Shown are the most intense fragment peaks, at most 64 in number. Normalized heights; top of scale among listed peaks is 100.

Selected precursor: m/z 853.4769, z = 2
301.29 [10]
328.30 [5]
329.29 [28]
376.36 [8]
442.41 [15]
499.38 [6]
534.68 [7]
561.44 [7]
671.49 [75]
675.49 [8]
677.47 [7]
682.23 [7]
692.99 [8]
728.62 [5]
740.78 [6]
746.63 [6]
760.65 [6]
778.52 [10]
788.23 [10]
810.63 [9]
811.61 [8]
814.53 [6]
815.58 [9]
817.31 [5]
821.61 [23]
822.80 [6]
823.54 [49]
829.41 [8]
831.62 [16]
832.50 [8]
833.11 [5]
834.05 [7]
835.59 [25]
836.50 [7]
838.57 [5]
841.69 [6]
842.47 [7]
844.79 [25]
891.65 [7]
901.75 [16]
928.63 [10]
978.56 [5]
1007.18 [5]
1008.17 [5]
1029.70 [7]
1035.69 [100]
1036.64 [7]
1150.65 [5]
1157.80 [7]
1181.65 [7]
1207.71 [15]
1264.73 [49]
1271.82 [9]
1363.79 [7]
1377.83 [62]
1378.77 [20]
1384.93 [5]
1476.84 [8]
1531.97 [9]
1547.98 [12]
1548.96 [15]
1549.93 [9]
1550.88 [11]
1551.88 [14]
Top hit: [+229.1629]-VIGGDGSLTGANLFR
Certainty: 0.50
Not ruled out: [+229.1629]-VIGGDGSLTGANIFR, 0.50
Annotation (top candidate): y6+ = 677.47, y7+ +T = 778.52, y8+ +L = 891.65, y9+ +S = 978.56, y10+ +G = 1035.69, y11+ +D = 1150.65, y12+ +G = 1207.71, y13+ +G = 1264.73, y14+ +I = 1377.83, b1+ +[+229.1629]-V = 329.29, b2+ +I = 442.41, b3+ +G = 499.38, b5+ +GD = 671.49, b6+ +G = 728.62, b7+ +S = 815.58, b8+ +L = 928.63, b9+ +T = 1029.70, b11+ +GA = 1157.80, b12+ +N = 1271.82, b13+ +L = 1384.93, b14+ +F = 1531.97, y7-H2O+ = 760.65, a1+ = 301.29, parent-H2O++ = 844.79, y10+ iso1 = 1036.64, y14+ iso1 = 1378.77

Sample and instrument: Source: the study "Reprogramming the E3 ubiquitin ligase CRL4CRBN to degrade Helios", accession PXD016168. Derived from Homo sapiens. enzyme=trypsin. Data were collected with CID fragmentation on Orbitrap Fusion Lumos. Fragments were measured at unit resolution, so match them within 0.5 m/z.